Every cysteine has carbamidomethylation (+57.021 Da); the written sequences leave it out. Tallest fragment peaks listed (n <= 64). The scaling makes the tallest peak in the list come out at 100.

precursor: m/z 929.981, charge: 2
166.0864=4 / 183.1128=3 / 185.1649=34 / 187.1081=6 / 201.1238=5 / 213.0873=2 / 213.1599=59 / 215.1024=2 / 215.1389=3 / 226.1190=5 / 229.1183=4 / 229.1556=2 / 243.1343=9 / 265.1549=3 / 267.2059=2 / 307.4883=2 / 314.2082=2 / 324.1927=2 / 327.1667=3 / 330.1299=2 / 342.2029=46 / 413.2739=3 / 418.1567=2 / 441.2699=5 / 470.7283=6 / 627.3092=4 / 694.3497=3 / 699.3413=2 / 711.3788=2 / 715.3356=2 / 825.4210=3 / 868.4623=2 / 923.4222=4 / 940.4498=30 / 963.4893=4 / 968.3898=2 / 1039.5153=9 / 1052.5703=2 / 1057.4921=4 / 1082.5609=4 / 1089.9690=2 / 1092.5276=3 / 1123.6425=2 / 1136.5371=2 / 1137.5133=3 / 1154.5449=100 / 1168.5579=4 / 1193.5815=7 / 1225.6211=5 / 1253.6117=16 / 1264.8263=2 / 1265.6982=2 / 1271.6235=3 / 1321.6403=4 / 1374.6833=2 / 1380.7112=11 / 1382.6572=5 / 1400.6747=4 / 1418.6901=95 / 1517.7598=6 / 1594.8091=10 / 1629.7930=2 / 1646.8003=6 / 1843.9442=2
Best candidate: VLEVPQTERVNDVDVF
Estimated confidence: 0.50
Close rivals: VIEVPQTERVNDVDVF, probability 0.50
Peaks accounted for (best match): 166.0864 y1; 265.1549 y2; 963.4893 y8; 1092.5276 y9; 1193.5815 y10; 1321.6403 y11; 1418.6901 y12; 1517.7598 y13; 1646.8003 y14; 213.1599 b2; 342.2029 b3; 441.2699 b4; 1052.5703 b9; 1380.7112 b12; 1594.8091 b14; 1400.6747 y12-H2O; 324.1927 b3-H2O; 185.1649 a2; 314.2082 a3; 413.2739 a4; 187.1081 int(DV-CO); 201.1238 int(EV-CO); 215.1024 int(DV); 215.1389 int(LE-CO); 226.1190 int(PQ); 229.1183 int(EV); 243.1343 int(LE); 327.1667 int(PQT); 330.1299 int(DVD); 711.3788 int(PQTERV)

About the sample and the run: Species: Caenorhabditis elegans. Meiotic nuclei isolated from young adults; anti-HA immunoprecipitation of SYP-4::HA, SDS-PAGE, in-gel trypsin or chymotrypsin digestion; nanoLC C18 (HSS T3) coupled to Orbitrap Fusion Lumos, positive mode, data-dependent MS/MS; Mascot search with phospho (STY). Cleavage enzyme: chymotrypsin.